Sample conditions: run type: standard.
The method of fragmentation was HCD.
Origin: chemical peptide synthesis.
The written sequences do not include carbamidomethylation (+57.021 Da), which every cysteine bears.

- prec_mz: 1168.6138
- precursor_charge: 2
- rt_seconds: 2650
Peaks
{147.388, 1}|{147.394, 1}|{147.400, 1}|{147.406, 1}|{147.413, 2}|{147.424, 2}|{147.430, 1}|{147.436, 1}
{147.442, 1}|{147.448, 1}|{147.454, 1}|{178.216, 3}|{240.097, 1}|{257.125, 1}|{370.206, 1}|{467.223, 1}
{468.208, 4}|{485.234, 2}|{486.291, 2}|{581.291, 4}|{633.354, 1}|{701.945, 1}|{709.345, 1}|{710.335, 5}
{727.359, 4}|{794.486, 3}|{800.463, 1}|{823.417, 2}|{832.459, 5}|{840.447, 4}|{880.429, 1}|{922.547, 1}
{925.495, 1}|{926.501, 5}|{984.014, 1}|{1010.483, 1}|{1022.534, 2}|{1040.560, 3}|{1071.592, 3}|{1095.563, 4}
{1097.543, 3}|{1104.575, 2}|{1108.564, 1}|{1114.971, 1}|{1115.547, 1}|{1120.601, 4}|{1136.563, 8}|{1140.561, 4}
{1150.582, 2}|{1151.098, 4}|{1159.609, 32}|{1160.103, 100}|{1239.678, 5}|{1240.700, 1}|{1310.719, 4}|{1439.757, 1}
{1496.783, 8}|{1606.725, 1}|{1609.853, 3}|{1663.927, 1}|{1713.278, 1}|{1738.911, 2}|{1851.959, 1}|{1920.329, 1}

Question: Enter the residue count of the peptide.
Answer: 21 residues in total.

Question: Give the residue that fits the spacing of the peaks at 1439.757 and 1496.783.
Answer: Difference 57.026, in line with glycine (G) (residue mass 57.021).

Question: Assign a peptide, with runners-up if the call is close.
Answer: QQLDLEIGEAAPPGQRFPLEK
Conf.: confident

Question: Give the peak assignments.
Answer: 1160.103: precursor-NH3++, 1159.609: precursor-H2O++, 1496.783: y14, 926.501: y17++, 1239.678: y11, 710.335: b6-NH3, 840.447: b7, 468.208: b4-NH3, 1310.719: y12, 581.291: b5-NH3, 1095.563: b20++, 727.359: b6, 1609.853: y15, 1071.592: y9, 1097.543: b10, 1040.560: y19++, 1150.582: b11-H2O, 1022.534: b19-NH3++, 486.291: y4, 1738.911: y16, 485.234: b4, 823.417: b7-NH3, 1104.575: y20++, 467.223: b4-H2O, 984.014: y18++, 370.206: b3, 1439.757: y13, 240.097: b2-NH3, 880.429: b8-NH3, 257.125: b2, 633.354: y5, 709.345: b6-H2O

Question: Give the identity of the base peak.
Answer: You are looking at precursor-NH3++ at m/z 1160.103, which corresponds to the whole peptide after loss of ammonia.

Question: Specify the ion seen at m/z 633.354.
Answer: The peak at m/z 633.354 is y5: the last 5 residues (FPLEK), charge 1+.

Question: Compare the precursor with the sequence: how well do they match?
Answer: The calculated m/z is 1168.6159, so the error is -1.8 ppm.